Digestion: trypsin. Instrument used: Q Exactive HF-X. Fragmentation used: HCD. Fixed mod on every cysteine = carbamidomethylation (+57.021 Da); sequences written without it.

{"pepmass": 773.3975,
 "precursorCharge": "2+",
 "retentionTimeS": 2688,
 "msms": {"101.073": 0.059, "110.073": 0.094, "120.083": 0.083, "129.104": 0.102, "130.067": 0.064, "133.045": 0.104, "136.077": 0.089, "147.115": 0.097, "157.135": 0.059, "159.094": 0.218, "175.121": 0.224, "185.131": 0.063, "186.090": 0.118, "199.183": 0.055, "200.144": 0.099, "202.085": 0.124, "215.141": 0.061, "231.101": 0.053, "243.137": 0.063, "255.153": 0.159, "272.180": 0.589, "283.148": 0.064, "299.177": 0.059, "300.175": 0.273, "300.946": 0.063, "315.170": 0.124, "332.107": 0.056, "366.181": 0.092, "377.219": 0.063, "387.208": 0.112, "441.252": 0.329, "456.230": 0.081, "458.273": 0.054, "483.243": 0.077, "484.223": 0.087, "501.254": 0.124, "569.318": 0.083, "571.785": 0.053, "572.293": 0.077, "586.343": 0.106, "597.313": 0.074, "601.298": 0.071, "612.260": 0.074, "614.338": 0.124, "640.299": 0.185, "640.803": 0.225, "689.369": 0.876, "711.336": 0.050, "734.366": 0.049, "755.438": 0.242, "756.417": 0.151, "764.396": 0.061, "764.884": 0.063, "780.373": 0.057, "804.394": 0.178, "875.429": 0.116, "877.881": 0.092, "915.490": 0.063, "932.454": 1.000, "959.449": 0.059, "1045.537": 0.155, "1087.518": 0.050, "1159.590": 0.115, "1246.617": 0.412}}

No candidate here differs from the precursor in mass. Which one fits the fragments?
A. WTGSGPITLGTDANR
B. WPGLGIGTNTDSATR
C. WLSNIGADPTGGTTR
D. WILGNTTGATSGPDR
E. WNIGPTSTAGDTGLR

The answer is C, WLSNIGADPTGGTTR.

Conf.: 0.99
Assigned peaks: imm W 159.094, y1 175.121, int(SN) 202.085, a2 272.180, b2 300.175, int(LSN) 315.170, y3 377.219, b3 387.208, b4-H2O 483.243, b4-NH3 484.223, b4 501.254, y12-NH3++ 571.785, a5 586.343, b5-NH3 597.313, b5 614.338, y7 689.369, parent-H2O++ 764.396, parent-NH3++ 764.884, y8 804.394, y9 875.429, y10 932.454, y11 1045.537, y12 1159.590, y13 1246.617